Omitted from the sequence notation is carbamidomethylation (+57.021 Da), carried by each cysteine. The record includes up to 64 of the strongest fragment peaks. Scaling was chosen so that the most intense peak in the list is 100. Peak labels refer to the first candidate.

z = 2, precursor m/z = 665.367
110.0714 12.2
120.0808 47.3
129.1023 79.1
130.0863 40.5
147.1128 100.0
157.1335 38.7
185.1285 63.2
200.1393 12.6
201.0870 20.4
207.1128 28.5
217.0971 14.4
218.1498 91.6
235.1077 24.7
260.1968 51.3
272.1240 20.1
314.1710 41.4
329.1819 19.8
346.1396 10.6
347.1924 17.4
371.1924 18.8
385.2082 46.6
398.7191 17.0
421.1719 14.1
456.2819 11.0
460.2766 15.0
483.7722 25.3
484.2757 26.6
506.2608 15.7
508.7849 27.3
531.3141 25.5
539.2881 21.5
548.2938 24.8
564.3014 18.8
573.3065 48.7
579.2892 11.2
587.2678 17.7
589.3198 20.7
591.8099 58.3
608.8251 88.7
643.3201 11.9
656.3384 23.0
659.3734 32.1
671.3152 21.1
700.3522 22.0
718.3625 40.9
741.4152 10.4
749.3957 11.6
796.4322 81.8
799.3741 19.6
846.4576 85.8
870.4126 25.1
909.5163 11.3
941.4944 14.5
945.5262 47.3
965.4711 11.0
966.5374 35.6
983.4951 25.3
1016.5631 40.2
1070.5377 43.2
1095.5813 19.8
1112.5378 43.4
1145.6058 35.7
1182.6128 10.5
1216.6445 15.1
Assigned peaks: 147.1128 [y1+], 260.1968 [y2+], 589.3198 [y5+], 718.3625 [y6+], 846.4576 [y7+], 945.5262 [y8+], 1016.5631 [y9+], 508.7849 [y9++], 1145.6058 [y10+], 573.3065 [y10++], 1216.6445 [y11+], 608.8251 [y11++], 185.1285 [b2+], 314.1710 [b3+], 385.2082 [b4+], 484.2757 [b5+], 741.4152 [b7+], 941.4944 [b9+], 1070.5377 [b10+], 129.1023 [y1-H2O+], 130.0863 [y1-NH3+], 700.3522 [y6-H2O+], 564.3014 [y10-H2O++], 157.1335 [a2+], 456.2819 [a5+], 201.0870 [internal AE], 272.1240 [internal AEA], 329.1819 [internal KEA], 371.1924 [internal AEAV]
Ranking:
1) IAEAVKEAEEIK (prob. 0.99)
PTMs: none | Bonds covered: 10 of 11 | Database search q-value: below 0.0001 | From protein: C4-type zinc ribbon domain-containing protein (SMUL_2294, A0AA86APM3) | Precursor neutral mass: 1328.719 Da | Stretches of unproven order: A8-E9
Probable co-eluting peptide: FSEGLHQALEAK (2+, m/z 665.34): 218.1498 [y2+], 235.1077 [b2+], 347.1924 [y3+], 421.1719 [b4+], 460.2766 [y4+], 531.3141 [y5+], 659.3734 [y6+], 671.3152 [b6+], 796.4322 [y7+], 799.3741 [b7+], 870.4126 [b8+], 909.5163 [y8+], 966.5374 [y9+], 983.4951 [b9+], 1095.5813 [y10+], 1112.5378 [b10+], 1182.6128 [y11+]

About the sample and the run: Species in the dataset: Sulfurospirillum multivorans and Sulfurospirillum cavolei NBRC 109482. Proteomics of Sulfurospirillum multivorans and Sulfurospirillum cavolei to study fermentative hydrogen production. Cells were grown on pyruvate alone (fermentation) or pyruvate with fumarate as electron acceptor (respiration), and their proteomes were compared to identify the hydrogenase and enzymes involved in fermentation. The sample: material: cells; extract: crude extract, short SDS gel cleanup. The enzyme used for digestion was trypsin. Tandem mass spectra were obtained on Orbitrap Fusion by means of HCD fragmentation.